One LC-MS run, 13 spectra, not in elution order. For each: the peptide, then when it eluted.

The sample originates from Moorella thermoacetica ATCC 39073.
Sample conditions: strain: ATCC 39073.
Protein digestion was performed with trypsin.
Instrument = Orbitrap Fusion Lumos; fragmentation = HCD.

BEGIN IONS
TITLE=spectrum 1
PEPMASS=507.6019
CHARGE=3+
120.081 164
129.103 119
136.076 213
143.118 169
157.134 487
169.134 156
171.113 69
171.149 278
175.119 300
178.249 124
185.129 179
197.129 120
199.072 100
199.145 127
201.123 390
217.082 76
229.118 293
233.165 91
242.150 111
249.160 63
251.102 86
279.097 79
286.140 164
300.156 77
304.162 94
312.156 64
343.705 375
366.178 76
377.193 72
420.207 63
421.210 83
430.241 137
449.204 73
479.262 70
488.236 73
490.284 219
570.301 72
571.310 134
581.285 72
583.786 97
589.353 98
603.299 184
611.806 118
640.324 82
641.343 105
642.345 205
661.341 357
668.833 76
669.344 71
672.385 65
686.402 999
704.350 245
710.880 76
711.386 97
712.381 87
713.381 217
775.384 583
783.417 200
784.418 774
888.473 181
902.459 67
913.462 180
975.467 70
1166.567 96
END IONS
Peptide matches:
1) ALGIDYIATGHYAR 99%
Ions assigned: {"175.119": "y1", "603.299": "y5", "704.350": "y6", "775.384": "y7", "888.473": "y8", "1166.567": "y10", "583.786": "y10++", "640.324": "y11++", "668.833": "y12++", "185.129": "b2", "242.150": "b3", "157.134": "a2", "286.140": "int(GID)", "449.204": "int(GIDY)", "136.076": "imm(Y)"}
Probable co-eluting peptide: VEAAAFFTR, charge 2, m/z 506.27; its peaks: b2 229.118, b3 300.156, y4 570.301, y5 641.343, y6 712.381, y7 783.417
RT (min): 58.6

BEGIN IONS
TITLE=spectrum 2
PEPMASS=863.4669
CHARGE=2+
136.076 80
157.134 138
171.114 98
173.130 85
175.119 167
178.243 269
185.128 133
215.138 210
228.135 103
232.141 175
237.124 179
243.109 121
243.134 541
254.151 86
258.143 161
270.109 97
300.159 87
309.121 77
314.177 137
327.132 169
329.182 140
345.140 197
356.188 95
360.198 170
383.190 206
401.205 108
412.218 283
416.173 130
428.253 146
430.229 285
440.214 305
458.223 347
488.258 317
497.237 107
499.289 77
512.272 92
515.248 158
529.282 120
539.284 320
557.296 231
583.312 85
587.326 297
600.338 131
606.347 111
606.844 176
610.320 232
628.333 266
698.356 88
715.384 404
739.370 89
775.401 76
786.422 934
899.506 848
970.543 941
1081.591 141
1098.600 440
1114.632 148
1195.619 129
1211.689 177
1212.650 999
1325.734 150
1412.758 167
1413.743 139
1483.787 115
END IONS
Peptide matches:
1) LEASLNQALAQVQQGR 99%
Ions assigned: {"175.119": "y1", "232.141": "y2", "360.198": "y3", "488.258": "y4", "587.326": "y5", "715.384": "y6", "786.422": "y7", "899.506": "y8", "970.543": "y9", "1098.600": "y10", "1212.650": "y11", "1325.734": "y12", "1412.758": "y13", "1483.787": "y14", "243.134": "b2", "401.205": "b4", "628.333": "b6", "698.356": "y6-NH3", "1195.619": "y11-NH3", "383.190": "b4-H2O", "610.320": "b6-H2O", "739.370": "b7-NH3", "215.138": "a2", "600.338": "a6", "157.134": "int(AL-CO)", "185.128": "int(AL)", "228.135": "int(LN)", "243.109": "int(NQ)"}
RT (min): 75.6

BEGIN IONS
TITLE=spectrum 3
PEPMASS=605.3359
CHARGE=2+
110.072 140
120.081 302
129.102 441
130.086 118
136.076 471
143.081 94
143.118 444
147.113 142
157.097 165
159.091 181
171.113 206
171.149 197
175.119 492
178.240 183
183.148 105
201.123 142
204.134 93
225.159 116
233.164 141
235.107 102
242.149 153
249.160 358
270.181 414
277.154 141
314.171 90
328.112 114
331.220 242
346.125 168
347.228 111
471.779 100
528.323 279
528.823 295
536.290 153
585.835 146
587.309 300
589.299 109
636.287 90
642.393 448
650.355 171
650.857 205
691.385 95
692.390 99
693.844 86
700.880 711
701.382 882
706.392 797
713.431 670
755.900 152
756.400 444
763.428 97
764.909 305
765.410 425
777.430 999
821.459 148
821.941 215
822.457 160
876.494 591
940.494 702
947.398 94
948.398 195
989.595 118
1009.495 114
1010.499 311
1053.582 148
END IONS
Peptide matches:
1) GVLYAGLM[Oxidation]LTR 99%
Ions assigned: {"175.119": "y1", "536.290": "y4", "706.392": "y6", "777.430": "y7", "940.494": "y8", "1053.582": "y9", "157.097": "b2", "270.181": "b3", "642.393": "y6-CH4SO", "713.431": "y7-CH4SO", "876.494": "y8-CH4SO", "129.102": "a2", "242.149": "int(AGL)", "136.076": "imm(Y)"}
RT (min): 72.1

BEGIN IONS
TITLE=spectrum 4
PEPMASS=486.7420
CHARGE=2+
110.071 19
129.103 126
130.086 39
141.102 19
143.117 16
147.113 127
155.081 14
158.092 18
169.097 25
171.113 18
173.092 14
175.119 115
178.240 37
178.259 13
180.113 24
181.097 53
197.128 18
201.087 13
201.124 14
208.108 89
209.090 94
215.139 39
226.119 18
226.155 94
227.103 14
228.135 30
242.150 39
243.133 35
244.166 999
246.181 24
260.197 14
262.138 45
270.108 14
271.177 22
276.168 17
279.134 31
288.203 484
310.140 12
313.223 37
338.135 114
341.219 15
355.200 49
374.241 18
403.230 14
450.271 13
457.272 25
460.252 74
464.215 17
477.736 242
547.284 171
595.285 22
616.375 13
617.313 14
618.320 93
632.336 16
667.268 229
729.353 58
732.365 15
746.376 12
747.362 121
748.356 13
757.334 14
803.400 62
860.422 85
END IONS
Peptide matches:
1) QPEASGDIR 99%
Ions assigned: {"175.119": "y1", "288.203": "y2", "403.230": "y3", "460.252": "y4", "547.284": "y5", "618.320": "y6", "747.362": "y7", "226.119": "b2", "158.092": "y1-NH3", "271.177": "y2-NH3", "729.353": "y7-H2O", "208.108": "b2-H2O", "209.090": "b2-NH3", "338.135": "b3-NH3", "667.268": "b7-H2O", "477.736": "prec-H2O++", "173.092": "int(EA-CO)", "201.087": "int(EA)", "227.103": "int(PE)"}
RT (min): 14.6

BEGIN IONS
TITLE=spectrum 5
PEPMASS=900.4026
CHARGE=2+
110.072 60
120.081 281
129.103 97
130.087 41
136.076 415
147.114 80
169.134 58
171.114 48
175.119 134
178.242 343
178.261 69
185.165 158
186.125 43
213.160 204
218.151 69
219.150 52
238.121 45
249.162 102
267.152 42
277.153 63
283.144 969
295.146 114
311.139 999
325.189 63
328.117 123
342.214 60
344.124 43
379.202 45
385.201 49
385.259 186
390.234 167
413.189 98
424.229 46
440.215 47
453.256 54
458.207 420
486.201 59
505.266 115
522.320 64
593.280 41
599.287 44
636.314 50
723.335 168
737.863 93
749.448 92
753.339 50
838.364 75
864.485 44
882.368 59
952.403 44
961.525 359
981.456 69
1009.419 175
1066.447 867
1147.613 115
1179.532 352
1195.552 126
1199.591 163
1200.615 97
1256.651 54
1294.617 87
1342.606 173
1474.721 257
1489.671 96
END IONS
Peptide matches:
1) YFFYIGGNDSMDTAAK 99%
Ions assigned: {"147.114": "y1", "218.151": "y2", "390.234": "y4", "505.266": "y5", "636.314": "y6", "723.335": "y7", "838.364": "y8", "952.403": "y9", "1009.419": "y10", "1066.447": "y11", "1179.532": "y12", "1342.606": "y13", "1489.671": "y14", "311.139": "b2", "458.207": "b3", "129.103": "y1-H2O", "130.087": "y1-NH3", "283.144": "a2", "171.114": "int(IG)", "249.162": "int(YI-CO)", "267.152": "int(FF-CO)", "277.153": "int(YI)", "295.146": "int(FF)", "120.081": "imm(F)", "136.076": "imm(Y)"}
RT (min): 88.0

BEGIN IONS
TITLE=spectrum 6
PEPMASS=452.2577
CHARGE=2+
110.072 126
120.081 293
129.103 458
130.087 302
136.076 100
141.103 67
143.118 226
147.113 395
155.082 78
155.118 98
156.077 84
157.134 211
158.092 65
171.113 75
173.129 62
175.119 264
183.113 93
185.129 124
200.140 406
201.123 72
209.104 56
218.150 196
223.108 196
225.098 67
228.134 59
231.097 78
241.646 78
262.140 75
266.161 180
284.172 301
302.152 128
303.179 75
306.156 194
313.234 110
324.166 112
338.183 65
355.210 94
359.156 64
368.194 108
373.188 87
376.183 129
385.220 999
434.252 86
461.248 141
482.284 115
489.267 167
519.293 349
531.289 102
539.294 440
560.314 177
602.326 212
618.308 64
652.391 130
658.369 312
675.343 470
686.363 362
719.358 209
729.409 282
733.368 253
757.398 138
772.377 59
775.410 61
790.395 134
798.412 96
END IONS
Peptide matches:
1) RLDPGFAK 99%
Ions assigned: {"147.113": "y1", "218.150": "y2", "519.293": "y5", "385.220": "b3", "539.294": "b5", "686.363": "b6", "757.398": "b7", "129.103": "y1-H2O", "130.087": "y1-NH3", "200.140": "y2-H2O", "201.123": "y2-NH3", "368.194": "b3-NH3", "658.369": "a6", "729.409": "a7", "120.081": "imm(F)"}
Probable co-eluting peptide: AVMAVEQR, charge 2, m/z 452.24; its peaks: b2 171.113, y1 175.119, b3 302.152, y2 303.179, b4 373.188, y4 531.289, y5 602.326, y6 733.368
RT (min): 17.8

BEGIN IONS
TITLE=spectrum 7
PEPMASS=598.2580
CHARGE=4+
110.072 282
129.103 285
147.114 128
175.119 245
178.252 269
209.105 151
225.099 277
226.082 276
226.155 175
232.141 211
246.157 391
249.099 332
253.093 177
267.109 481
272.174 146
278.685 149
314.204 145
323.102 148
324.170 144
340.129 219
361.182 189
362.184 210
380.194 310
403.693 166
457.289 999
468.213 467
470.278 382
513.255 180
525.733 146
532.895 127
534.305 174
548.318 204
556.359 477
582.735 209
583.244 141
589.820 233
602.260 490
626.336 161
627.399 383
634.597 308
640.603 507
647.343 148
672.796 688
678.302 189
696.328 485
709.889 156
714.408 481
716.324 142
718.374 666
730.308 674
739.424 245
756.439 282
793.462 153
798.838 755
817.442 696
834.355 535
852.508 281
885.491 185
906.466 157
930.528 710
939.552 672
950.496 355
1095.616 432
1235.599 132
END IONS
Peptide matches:
1) ENNIDHAHDFFDESSRDEGR 99%
Ions assigned: {"175.119": "y1", "232.141": "y2", "361.182": "y3", "403.693": "y7++", "468.213": "y8++", "672.796": "y11++", "730.308": "y12++", "798.838": "y13++", "532.895": "y13+++", "834.355": "y14++", "602.260": "y15+++", "640.603": "y16+++", "678.302": "y17+++", "226.082": "b2-H2O", "340.129": "b3-H2O", "110.072": "imm(H)"}
Probable co-eluting peptide: GSDISHVPLEEAVGKPR, charge 3, m/z 597.65; its peaks: y2 272.174, y4 457.289, y5 556.359, y6 627.399, b7 696.328, y7 756.439, b9 906.466, y10 1095.616, b12 1235.599
RT (min): 35.5

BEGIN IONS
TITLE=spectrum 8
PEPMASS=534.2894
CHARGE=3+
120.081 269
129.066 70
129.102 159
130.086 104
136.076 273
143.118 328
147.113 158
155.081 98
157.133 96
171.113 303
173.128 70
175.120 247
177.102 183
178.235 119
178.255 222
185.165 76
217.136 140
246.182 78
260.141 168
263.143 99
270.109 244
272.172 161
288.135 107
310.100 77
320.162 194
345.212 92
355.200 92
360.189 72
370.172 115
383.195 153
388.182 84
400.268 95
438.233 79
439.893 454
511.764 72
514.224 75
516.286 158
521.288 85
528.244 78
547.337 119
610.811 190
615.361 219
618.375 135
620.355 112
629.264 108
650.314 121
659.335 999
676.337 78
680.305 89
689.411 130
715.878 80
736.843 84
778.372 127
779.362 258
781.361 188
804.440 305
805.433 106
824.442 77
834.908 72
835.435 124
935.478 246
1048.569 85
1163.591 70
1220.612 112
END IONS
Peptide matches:
1) AVIPGDLMDAAFKPR 99%
Ions assigned: {"175.120": "y1", "272.172": "y2", "400.268": "y3", "547.337": "y4", "618.375": "y5", "689.411": "y6", "345.212": "y6++", "804.440": "y7", "935.478": "y8", "1048.569": "y9", "1163.591": "y10", "1220.612": "y11", "610.811": "y11++", "659.335": "y12++", "439.893": "y12+++", "715.878": "y13++", "171.113": "b2", "143.118": "a2", "270.109": "int(PGD)", "383.195": "int(IPGD)", "629.264": "int(PGDLMD)", "120.081": "imm(F)"}
RT (min): 81.0

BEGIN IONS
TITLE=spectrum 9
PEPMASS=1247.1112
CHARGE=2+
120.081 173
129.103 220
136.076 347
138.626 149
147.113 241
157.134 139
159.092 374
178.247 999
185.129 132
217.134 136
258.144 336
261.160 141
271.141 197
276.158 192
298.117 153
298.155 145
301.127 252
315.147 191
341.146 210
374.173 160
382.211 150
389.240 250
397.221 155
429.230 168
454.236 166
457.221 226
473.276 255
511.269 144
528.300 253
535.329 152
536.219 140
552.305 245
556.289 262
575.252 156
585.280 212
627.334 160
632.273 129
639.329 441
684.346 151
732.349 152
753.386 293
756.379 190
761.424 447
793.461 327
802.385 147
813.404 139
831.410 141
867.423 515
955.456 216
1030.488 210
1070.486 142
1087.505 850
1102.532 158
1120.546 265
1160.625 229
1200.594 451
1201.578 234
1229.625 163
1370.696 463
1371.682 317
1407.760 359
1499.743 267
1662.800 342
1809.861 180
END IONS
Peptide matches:
1) VGVGGWQFYEGLLGYNNSYIEK 99%
Ions assigned: {"147.113": "y1", "276.158": "y2", "389.240": "y3", "552.305": "y4", "639.329": "y5", "753.386": "y6", "867.423": "y7", "1030.488": "y8", "1087.505": "y9", "1200.594": "y10", "1370.696": "y12", "1499.743": "y13", "1662.800": "y14", "1809.861": "y15", "556.289": "b6", "684.346": "b7", "831.410": "b8", "258.144": "y2-H2O", "1070.486": "y9-NH3", "813.404": "b8-H2O", "129.103": "a2", "271.141": "int(GVGG)", "301.127": "int(GGW)", "315.147": "int(WQ)", "120.081": "imm(F)", "136.076": "imm(Y)", "159.092": "imm(W)"}
RT (min): 106.4

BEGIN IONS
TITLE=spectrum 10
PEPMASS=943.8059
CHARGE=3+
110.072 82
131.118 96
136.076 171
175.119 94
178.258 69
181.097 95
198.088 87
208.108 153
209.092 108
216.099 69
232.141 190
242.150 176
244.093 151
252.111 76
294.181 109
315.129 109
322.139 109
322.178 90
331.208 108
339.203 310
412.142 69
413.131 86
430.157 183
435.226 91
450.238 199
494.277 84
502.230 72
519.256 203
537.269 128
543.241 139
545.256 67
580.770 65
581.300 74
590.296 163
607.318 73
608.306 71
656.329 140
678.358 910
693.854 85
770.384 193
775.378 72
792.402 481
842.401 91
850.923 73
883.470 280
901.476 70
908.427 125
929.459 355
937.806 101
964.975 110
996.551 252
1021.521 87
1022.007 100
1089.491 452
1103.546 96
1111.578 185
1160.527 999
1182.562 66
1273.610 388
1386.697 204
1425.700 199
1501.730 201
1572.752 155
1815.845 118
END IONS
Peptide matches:
1) QPIQSAYLIDQADLIAC[Carbamidomethyl]HNPSYVGR 99%
Ions assigned: {"175.119": "y1", "232.141": "y2", "331.208": "y3", "494.277": "y4", "581.300": "y5", "678.358": "y6", "792.402": "y7", "929.459": "y8", "1089.491": "y9", "545.256": "y9++", "1160.527": "y10", "580.770": "y10++", "1273.610": "y11", "1386.697": "y12", "693.854": "y12++", "1501.730": "y13", "1572.752": "y14", "850.923": "y15++", "1815.845": "y16", "908.427": "y16++", "964.975": "y17++", "1021.521": "y18++", "339.203": "b3", "901.476": "b8", "775.378": "y7-NH3", "842.401": "y15-NH3++", "208.108": "b2-H2O", "209.092": "b2-NH3", "322.178": "b3-NH3", "450.238": "b4-NH3", "537.269": "b5-NH3", "607.318": "b6-H2O", "608.306": "b6-NH3", "770.384": "b7-H2O", "883.470": "b8-H2O", "996.551": "b9-H2O", "1111.578": "b10-H2O", "1425.700": "b13-H2O", "937.806": "prec-H2O+++", "198.088": "int(QS-H2O)", "216.099": "int(QS)", "242.150": "int(IQ)", "244.093": "int(DQ)", "252.111": "int(HN)", "315.129": "int(DQA)", "322.139": "int(SAY)", "412.142": "int(C[Carbamidomethyl]HN)", "430.157": "int(DQAD)", "435.226": "int(SAYL)", "110.072": "imm(H)", "136.076": "imm(Y)"}
RT (min): 90.5

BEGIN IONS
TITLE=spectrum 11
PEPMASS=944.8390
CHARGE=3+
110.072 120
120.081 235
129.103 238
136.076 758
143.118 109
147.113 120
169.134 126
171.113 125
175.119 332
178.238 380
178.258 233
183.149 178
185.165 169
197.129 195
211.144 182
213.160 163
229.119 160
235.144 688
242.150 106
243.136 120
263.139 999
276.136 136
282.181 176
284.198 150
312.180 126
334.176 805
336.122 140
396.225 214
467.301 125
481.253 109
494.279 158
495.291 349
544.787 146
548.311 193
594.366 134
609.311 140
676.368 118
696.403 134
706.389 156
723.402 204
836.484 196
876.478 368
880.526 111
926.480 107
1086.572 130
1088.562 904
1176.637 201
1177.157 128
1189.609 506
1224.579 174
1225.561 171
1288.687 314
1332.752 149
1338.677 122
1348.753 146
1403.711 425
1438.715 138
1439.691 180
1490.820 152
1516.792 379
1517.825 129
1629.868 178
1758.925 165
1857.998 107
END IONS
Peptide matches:
1) VYAFPLANVVEIIDVTPDSIQHVHR 99%
Ions assigned: {"175.119": "y1", "312.180": "y2", "548.311": "y4", "676.368": "y5", "1088.562": "y9", "544.787": "y9++", "1189.609": "y10", "1288.687": "y11", "1403.711": "y12", "1516.792": "y13", "1629.868": "y14", "1758.925": "y15", "1857.998": "y16", "1176.637": "y21++", "263.139": "b2", "334.176": "b3", "481.253": "b4", "876.478": "b8", "235.144": "a2", "183.149": "int(PL-CO)", "211.144": "int(PL)", "229.119": "int(VE)", "242.150": "int(IQ)", "243.136": "int(EI)", "282.181": "int(PLA)", "396.225": "int(PLAN)", "594.366": "int(PLANVV)", "110.072": "imm(H)", "120.081": "imm(F)", "136.076": "imm(Y)"}
RT (min): 105.5

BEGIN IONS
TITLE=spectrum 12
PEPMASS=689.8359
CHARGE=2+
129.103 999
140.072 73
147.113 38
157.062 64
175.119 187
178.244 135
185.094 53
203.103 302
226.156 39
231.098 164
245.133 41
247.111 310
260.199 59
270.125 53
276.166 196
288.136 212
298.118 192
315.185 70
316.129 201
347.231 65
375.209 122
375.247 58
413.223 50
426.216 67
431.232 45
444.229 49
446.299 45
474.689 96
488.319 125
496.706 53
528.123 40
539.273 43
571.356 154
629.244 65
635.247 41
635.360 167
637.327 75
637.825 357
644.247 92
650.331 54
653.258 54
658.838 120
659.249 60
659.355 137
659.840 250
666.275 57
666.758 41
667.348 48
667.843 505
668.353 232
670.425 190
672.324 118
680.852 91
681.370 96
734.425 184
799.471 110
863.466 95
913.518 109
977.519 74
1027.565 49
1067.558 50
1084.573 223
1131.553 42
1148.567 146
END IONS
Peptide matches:
1) TEGNNEVM[Oxidation]LVTR 99%
Ions assigned: {"175.119": "y1", "276.166": "y2", "488.319": "y4", "635.360": "y5", "734.425": "y6", "863.466": "y7", "977.519": "y8", "1148.567": "y10", "231.098": "b2", "571.356": "y5-CH4SO", "670.425": "y6-CH4SO", "799.471": "y7-CH4SO", "1084.573": "y10-CH4SO", "1131.553": "y10-NH3", "203.103": "a2"}
RT (min): 32.5

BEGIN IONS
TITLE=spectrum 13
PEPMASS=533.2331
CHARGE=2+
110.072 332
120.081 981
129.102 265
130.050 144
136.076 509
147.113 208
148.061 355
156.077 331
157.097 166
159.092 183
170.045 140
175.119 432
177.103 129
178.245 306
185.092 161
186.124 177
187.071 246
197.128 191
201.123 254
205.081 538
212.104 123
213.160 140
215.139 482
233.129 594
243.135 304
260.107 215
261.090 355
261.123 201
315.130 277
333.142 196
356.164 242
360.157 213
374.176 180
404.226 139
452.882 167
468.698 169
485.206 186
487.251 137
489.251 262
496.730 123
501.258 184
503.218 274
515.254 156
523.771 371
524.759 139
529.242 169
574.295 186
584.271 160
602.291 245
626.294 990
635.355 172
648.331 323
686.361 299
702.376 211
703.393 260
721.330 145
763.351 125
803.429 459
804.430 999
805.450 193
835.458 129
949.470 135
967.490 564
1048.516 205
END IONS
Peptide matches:
1) ELMEVMQGE 99%
Ions assigned: {"148.061": "y1", "205.081": "y2", "333.142": "y3", "243.135": "b2", "374.176": "b3", "503.218": "b4", "602.291": "b5", "130.050": "y1-H2O", "187.071": "y2-H2O", "315.130": "y3-H2O", "356.164": "b3-H2O", "485.206": "b4-H2O", "584.271": "b5-H2O", "215.139": "a2", "574.295": "a5", "360.157": "int(MEV)"}
RT (min): 71.9